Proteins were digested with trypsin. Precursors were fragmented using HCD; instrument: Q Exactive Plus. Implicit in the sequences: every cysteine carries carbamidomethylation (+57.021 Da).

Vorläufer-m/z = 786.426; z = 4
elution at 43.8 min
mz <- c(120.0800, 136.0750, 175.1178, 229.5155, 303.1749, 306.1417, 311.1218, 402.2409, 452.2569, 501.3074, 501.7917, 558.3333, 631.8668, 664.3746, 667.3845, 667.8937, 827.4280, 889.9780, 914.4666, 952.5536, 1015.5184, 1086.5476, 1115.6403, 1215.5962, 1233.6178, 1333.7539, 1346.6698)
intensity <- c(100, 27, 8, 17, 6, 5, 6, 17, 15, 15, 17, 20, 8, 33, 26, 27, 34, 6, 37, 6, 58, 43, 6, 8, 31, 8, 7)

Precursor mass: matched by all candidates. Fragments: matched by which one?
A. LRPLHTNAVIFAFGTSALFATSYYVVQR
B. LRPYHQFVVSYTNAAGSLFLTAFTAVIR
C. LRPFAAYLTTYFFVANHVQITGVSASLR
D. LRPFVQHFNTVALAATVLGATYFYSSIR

A, namely LRPLHTNAVIFAFGTSALFATSYYVVQR. How many b and y ions does each candidate match? 16 for A, 1 for B, 1 for C and 1 for D.

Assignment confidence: firm
Peak annotations: y1 (175.1178); y2 (303.1749); y3 (402.2409); y4 (501.3074); y5 (664.3746); y6 (827.4280); y7 (914.4666); y8 (1015.5184); y9 (1086.5476); y10 (1233.6178); b8++ (452.2569); b9++ (501.7917); b10++ (558.3333); b11++ (631.8668); b12 (1333.7539); b12++ (667.3845); y10-H2O (1215.5962); b17-H2O++ (889.9780); internal FGT (306.1417); imm(F) (120.0800); imm(Y) (136.0750)